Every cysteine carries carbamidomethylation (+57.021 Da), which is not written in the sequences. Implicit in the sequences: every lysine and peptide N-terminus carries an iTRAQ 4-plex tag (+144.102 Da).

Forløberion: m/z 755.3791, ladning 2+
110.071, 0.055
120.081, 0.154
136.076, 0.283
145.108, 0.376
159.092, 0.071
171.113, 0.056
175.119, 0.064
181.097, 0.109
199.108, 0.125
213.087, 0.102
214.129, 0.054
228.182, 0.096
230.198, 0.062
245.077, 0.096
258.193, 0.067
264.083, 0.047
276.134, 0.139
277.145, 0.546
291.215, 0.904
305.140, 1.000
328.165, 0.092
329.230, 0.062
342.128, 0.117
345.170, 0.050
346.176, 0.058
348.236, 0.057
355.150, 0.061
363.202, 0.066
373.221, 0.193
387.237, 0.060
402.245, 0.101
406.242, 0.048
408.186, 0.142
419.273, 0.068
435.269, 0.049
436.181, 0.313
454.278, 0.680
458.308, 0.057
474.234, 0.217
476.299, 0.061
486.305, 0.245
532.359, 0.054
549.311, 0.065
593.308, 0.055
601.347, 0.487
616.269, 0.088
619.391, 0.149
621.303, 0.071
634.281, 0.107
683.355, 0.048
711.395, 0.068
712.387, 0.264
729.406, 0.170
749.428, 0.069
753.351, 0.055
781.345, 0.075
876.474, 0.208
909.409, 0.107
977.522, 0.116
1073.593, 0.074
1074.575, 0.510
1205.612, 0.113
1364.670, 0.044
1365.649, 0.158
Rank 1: CMPTFQFYK
Assignment confidence: 0.99
PTMs: only the fixed ones
Elemental formula: C65[13C]6H104N14[15N]2O16S2
Theoretical neutral mass: 1508.7400 Da
Precursor mass error: +2.4 ppm
Matched intensity: 71%
Cleavages seen: 8 of 8
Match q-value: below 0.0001
Order not fixed by the main ion series: none
Ion assignments:
110.071, 0.055 "n/a"
120.081, 0.154 "F immonium"
136.076, 0.283 "Y immonium"
145.108, 0.376 "cleaved tag"
159.092, 0.071 "n/a"
171.113, 0.056 "int. PT-CO"
175.119, 0.064 "n/a"
181.097, 0.109 "int. PT-H2O"
199.108, 0.125 "int. PT"
213.087, 0.102 "n/a"
214.129, 0.054 "n/a"
228.182, 0.096 "n/a"
230.198, 0.062 "n/a"
245.077, 0.096 "n/a"
258.193, 0.067 "n/a"
264.083, 0.047 "n/a"
276.134, 0.139 "int. FQ"
277.145, 0.546 "a1"
291.215, 0.904 "y1"
305.140, 1.000 "b1"
328.165, 0.092 "int. PTF-H2O"
329.230, 0.062 "n/a"
342.128, 0.117 "n/a"
345.170, 0.050 "n/a"
346.176, 0.058 "int. PTF"
348.236, 0.057 "n/a"
355.150, 0.061 "n/a"
363.202, 0.066 "n/a"
373.221, 0.193 "n/a"
387.237, 0.060 "n/a"
402.245, 0.101 "n/a"
406.242, 0.048 "n/a"
408.186, 0.142 "a2"
419.273, 0.068 "n/a"
435.269, 0.049 "n/a"
436.181, 0.313 "b2"
454.278, 0.680 "y2"
458.308, 0.057 "n/a"
474.234, 0.217 "int. PTFQ"
476.299, 0.061 "n/a"
486.305, 0.245 "n/a"
532.359, 0.054 "n/a"
549.311, 0.065 "n/a"
593.308, 0.055 "n/a"
601.347, 0.487 "y3"
616.269, 0.088 "b4-H2O"
619.391, 0.149 "n/a"
621.303, 0.071 "int. PTFQF"
634.281, 0.107 "b4"
683.355, 0.048 "n/a"
711.395, 0.068 "y4-H2O"
712.387, 0.264 "n/a"
729.406, 0.170 "y4"
749.428, 0.069 "n/a"
753.351, 0.055 "a5"
781.345, 0.075 "b5"
876.474, 0.208 "y5"
909.409, 0.107 "b6"
977.522, 0.116 "y6"
1073.593, 0.074 "n/a"
1074.575, 0.510 "y7"
1205.612, 0.113 "y8"
1364.670, 0.044 "n/a"
1365.649, 0.158 "n/a"

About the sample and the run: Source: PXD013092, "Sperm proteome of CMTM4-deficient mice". Material from Mus musculus was analysed. Experimental condition: material: sperm; itraq mix: Cmtm4 knockout and wild type. Proteolysis was carried out with trypsin. Acquisition instrument: Q Exactive.